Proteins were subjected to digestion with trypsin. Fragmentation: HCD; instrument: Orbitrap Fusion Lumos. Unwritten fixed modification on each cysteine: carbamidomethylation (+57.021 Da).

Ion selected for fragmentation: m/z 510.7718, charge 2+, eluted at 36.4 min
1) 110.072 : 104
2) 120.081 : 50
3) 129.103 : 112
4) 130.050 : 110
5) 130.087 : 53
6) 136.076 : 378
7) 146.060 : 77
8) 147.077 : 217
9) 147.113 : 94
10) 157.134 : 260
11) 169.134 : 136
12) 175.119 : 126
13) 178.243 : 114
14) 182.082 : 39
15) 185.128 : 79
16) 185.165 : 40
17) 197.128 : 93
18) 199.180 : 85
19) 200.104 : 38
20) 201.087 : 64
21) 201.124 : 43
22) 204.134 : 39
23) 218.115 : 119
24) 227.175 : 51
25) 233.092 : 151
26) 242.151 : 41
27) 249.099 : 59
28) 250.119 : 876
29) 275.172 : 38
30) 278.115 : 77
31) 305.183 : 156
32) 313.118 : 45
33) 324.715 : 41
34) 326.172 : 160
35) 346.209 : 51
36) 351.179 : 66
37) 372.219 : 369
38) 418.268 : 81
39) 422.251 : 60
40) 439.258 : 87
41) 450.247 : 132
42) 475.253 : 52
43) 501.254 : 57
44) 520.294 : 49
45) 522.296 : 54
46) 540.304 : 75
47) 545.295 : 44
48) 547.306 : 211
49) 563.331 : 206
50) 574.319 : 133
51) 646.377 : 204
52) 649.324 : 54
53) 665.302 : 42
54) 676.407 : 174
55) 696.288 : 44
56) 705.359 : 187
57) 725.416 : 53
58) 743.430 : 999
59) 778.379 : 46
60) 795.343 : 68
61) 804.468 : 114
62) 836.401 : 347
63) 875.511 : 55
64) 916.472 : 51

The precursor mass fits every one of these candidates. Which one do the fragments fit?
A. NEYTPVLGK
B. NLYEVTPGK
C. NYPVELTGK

Option C: NYPVELTGK. Count of matched b and y ions: 2 for A, 2 for B and 9 for C.

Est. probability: 0.99
Peak labels:
147.113  y1
204.134  y2
305.183  y3
418.268  y4
547.306  y5
646.377  y6
743.430  y7
372.219  y7²⁺
278.115  b2
129.103  y1-H2O
130.087  y1-NH3
201.124  y4-NH3²⁺
725.416  y7-H2O
250.119  a2
169.134  internal PV-CO
197.128  internal PV
326.172  internal PVE
439.258  internal PVEL
540.304  internal PVELT
136.076  immonium Y